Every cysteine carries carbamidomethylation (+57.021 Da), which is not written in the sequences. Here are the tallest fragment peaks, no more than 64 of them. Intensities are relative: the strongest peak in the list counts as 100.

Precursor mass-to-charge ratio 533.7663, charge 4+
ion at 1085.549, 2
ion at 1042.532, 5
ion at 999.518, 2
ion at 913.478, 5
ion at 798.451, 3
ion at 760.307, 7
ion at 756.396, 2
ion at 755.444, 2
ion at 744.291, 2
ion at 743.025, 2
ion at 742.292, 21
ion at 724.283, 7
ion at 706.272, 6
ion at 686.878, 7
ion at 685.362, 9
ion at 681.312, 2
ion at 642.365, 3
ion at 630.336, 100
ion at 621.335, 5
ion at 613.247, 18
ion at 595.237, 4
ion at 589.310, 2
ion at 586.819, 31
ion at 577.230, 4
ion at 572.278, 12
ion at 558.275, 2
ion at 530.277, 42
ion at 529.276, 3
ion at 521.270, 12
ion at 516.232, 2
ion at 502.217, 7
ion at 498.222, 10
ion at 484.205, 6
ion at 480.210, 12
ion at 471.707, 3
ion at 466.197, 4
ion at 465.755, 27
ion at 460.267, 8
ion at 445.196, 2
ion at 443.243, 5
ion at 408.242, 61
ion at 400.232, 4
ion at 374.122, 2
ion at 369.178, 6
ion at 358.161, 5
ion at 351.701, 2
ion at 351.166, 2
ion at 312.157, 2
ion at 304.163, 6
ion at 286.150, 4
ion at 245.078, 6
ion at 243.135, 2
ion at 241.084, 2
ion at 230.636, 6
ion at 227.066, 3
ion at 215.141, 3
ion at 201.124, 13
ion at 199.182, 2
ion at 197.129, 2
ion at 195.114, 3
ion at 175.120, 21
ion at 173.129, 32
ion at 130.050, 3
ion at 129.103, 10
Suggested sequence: EEKEDEISLEDLIERER
Est. probability: 0.99
Chemical formula: C88H146N24O37 | Theoretical neutral mass: 2131.0281 Da | Precursor mass error: +3.8 ppm | Explained intensity: 83% | Bonds covered: 12 of 16 | Species: Homo sapiens
Marked peaks: 175.120 [y1], 304.163 [y2], 460.267 [y3], 230.636 [y3++], 589.310 [y4], 351.701 [y5++], 408.242 [y6++], 465.755 [y7++], 530.277 [y8++], 586.819 [y9++], 630.336 [y10++], 686.878 [y11++], 516.232 [b4], 760.307 [b6], 286.150 [y2-H2O], 572.278 [y4-NH3], 685.362 [y5-NH3], 798.451 [y6-NH3], 913.478 [y7-NH3], 521.270 [y8-H2O++], 621.335 [y10-H2O++], 241.084 [b2-H2O], 369.178 [b3-H2O], 498.222 [b4-H2O], 613.247 [b5-H2O], 742.292 [b6-H2O], 471.707 [b8-H2O++], 173.129 [int. IS-CO], 201.124 [int. IS], 215.141 [int. EI-CO], 227.066 [int. ED-H2O], 243.135 [int. EI], 245.078 [int. ED], 358.161 [int. DEI], 374.122 [int. EDE], 445.196 [int. DEIS], 502.217 [int. EKED]

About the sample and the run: Species sampled: Homo sapiens. Proteolysis was carried out with trypsin. Fragmentation was done with HCD.